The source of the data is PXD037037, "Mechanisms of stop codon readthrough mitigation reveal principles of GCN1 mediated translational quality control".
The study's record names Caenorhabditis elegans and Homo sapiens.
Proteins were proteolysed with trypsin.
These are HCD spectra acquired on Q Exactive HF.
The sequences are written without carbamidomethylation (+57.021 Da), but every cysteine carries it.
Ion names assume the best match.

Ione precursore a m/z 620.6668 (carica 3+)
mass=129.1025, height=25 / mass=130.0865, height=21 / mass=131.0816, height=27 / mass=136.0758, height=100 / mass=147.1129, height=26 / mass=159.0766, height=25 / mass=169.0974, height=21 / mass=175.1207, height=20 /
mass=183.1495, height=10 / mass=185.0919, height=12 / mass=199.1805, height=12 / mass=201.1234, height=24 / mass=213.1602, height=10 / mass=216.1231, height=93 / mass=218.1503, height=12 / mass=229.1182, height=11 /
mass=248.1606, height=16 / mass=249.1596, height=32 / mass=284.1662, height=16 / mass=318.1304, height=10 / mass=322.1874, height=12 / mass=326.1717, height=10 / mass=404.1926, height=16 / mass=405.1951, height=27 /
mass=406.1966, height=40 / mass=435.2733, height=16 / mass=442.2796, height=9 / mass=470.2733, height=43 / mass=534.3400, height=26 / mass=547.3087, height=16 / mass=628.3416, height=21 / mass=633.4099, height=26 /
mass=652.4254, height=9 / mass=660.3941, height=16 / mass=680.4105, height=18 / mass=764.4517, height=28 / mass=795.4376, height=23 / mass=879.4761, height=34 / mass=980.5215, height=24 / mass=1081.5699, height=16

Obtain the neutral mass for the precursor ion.
Neutral mass: 1858.979 Da; formula: (m/z − 1.00728) × 3.

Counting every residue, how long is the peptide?
16 residues.

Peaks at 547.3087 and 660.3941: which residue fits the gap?
The step is 113.0854; leucine or isoleucine (L/I) has residue mass 113.0841 and matches it.

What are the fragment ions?
y1 +K: 147.1129
y2 +T: 248.1606
y5 +DAL: 547.3087
y6 +I: 660.3941
b4: 470.2733
b5²⁺ +P: 284.1662
b6 +L: 680.4105
b7 +D: 795.4376
y1-H2O: 129.1025
y1-NH3: 130.0865
y6-NH3²⁺: 322.1874
a4: 442.2796
internal PLD: 326.1717
imm Y: 136.0758

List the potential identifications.
ARELPLDQNYIDALTK
Chance of being right: 99%

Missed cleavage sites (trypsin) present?
Missed after R2; count 1.

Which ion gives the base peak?
The identity of the m/z 136.0758 peak is imm Y: the immonium ion of tyrosine.

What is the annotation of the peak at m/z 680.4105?
m/z 680.4105: b6, the first 6 residues (ARELPL), charge 1+.

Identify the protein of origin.
Small ribosomal subunit protein uS15m (mrps-15, Q9NAP9, Caenorhabditis elegans), residues 43 to 58.